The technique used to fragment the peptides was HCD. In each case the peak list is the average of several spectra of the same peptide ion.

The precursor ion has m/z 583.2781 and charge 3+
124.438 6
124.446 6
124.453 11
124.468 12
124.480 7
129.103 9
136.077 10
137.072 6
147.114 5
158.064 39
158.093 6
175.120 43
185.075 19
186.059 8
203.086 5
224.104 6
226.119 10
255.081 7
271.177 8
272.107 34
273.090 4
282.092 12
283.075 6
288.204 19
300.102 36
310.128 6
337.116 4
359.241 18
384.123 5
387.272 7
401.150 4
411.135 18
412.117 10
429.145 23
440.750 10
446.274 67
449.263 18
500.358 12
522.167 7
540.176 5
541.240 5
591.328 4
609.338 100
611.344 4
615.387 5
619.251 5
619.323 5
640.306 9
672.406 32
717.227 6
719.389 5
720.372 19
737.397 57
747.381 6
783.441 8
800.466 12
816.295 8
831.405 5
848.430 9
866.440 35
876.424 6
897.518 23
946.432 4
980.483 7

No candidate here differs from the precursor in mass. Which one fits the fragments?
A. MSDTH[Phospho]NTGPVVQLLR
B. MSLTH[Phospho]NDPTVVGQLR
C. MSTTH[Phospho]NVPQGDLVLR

Result: C, MSTTH[Phospho]NVPQGDLVLR.

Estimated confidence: 0.99
Fragment ions:
y1-NH3 158.093
y1 175.120
y2-NH3 271.177
y2 288.204
y3 387.272
y8-NH3^2 440.750
y8^2 449.263
y4 500.358
y5 615.387
y6 672.406
y7-NH3 783.441
y7 800.466
y8 897.518